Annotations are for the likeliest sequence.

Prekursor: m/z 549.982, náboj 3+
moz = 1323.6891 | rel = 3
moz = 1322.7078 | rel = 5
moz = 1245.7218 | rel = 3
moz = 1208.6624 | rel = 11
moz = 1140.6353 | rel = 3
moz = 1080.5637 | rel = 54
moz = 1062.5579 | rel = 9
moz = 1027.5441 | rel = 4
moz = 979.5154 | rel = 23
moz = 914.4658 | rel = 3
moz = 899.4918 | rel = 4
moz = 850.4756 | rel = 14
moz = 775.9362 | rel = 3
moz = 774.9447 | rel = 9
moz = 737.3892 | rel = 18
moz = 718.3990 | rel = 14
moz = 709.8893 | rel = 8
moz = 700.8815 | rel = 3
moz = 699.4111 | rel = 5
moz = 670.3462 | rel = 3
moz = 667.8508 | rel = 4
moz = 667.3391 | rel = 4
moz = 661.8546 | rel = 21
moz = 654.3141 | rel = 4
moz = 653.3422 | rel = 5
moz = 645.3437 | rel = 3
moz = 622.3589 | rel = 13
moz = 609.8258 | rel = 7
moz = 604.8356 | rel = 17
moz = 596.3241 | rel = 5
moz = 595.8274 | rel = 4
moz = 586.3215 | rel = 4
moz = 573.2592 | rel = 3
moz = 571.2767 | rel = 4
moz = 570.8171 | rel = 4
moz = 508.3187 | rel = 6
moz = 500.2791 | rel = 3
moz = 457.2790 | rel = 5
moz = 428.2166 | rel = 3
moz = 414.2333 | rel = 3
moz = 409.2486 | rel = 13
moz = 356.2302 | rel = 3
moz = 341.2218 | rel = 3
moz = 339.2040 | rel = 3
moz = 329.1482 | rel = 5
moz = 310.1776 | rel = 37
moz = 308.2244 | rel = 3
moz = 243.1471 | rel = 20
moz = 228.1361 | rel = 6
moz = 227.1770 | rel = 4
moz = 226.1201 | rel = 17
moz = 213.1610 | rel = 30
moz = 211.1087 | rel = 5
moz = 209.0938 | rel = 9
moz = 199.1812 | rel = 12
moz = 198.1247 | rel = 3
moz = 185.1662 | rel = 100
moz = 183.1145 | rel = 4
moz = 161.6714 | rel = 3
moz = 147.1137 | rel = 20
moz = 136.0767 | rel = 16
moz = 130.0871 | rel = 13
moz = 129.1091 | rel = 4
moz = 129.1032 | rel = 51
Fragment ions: a2+ (185.1662), y9+ (1080.5637), y1-H2O+ (129.1032), y2+ (310.1776), b2+ (213.1610), y8+ (979.5154), y11++ (661.8546), NK internal (243.1471), y1+ (147.1137), y6+ (737.3892), y10++ (604.8356), imm. Y (136.0767), y12++ (718.3990), y7+ (850.4756), y3+ (409.2486), y5+ (622.3589), y1-NH3+ (130.0871), LI-CO internal (199.1812), y10+ (1208.6624), y13++ (774.9447), y9-H2O+ (1062.5579), y12-NH3++ (709.8893), y4+ (508.3187), IN internal (228.1361), y11-NH3++ (653.3422), DNV internal (329.1482), y11+ (1322.7078), y10-NH3++ (596.3241), INKT internal (457.2790), LI internal (227.1770), y10-H2O++ (595.8274), b10++ (570.8171), LIN internal (341.2218), b10+ (1140.6353), INK internal (356.2302), DNVV internal (428.2166)
Potential peptides:
1. VLINKTELDNVVYK: 99%
Modified residues: none; Chemical formula: C75H126N18O23; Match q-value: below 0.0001; Source protein: ATPase family AAA domain-containing protein 2-like isoform X1 (LOC113497829, A0A7E5VYJ1); Position in protein: 1228-1241; Organism: Trichoplusia ni; Neutral mass: 1646.924 Da; Residues the ladder does not order: none

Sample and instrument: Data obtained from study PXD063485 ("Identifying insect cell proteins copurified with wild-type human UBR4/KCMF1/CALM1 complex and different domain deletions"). Sample: Trichoplusia ni. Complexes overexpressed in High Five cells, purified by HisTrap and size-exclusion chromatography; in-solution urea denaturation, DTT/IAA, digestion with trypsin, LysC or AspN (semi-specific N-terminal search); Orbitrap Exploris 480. Proteins were cut into peptides with trypsin. Tandem mass spectra were obtained on Orbitrap Exploris 480 by means of HCD fragmentation.